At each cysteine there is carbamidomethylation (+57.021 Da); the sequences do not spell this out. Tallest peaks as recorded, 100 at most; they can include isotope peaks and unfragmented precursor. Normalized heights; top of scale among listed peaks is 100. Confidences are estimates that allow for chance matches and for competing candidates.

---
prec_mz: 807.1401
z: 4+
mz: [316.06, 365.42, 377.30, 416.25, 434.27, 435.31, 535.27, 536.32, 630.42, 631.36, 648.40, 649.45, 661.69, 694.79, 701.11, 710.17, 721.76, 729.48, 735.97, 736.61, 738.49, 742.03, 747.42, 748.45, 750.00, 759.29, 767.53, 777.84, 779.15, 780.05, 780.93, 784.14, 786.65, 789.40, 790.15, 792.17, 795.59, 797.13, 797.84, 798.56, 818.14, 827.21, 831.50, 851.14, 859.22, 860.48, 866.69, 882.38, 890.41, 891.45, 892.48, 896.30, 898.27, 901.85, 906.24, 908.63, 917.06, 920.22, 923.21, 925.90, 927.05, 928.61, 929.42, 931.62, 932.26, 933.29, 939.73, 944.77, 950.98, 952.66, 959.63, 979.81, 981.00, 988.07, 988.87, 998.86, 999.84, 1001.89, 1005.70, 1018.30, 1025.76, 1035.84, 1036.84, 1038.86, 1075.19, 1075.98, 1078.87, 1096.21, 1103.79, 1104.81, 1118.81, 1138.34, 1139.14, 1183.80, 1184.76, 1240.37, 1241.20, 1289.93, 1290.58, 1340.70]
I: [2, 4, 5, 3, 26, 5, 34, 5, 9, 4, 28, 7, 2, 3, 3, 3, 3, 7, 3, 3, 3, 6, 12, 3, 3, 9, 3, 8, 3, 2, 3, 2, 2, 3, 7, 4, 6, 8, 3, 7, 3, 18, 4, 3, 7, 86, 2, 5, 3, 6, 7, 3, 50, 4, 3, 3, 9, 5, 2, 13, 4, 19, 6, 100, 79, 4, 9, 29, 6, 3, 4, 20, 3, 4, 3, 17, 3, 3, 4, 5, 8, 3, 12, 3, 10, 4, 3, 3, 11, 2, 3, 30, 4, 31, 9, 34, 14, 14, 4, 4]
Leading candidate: GLMSELDQAVQKFEKDDDVGCIVLTGSDR (prob. 90%)
Mods: only the fixed ones
Formula: C135H221N37O50S2
Precursor error: -0.5 ppm
Cleavages seen: 10 of 28
Organism: Magallana gigas
Residues the ladder does not order: G1-D18, D28-R29
Peak assignments: 377.30 = y_3, 416.25 = y_4-H2O, 434.27 = y_4, 435.31 = y_4 13C, 535.27 = y_5, 536.32 = y_5 13C, 630.42 = y_6-H2O, 648.40 = y_6, 649.45 = y_6 13C, 747.42 = y_7, 748.45 = y_7 13C, 827.21 = b_22(3+), 860.48 = y_8, 898.27 = b_24(3+), 931.62 = b_25(3+), 979.81 = b_27(3+), 1025.76 = b_18(2+), 1075.19 = b_19(2+), 1103.79 = b_20(2+), 1183.80 = b_21(2+), 1240.37 = b_22(2+), 1289.93 = b_23(2+)

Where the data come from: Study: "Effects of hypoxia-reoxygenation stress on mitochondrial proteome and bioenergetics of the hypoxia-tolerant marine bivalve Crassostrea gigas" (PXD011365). The sample was taken from Magallana gigas. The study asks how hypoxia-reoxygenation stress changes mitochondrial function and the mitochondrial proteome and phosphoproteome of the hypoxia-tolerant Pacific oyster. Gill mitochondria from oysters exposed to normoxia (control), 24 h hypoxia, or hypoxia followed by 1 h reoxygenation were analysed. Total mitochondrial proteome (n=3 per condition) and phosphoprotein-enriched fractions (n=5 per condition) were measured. Sample conditions: material: gill mitochondria; extract: phosphoprotein-enriched mitochondrial proteins. The peptides result from digestion with trypsin. Fragment m/z values are accurate only to about 0.5.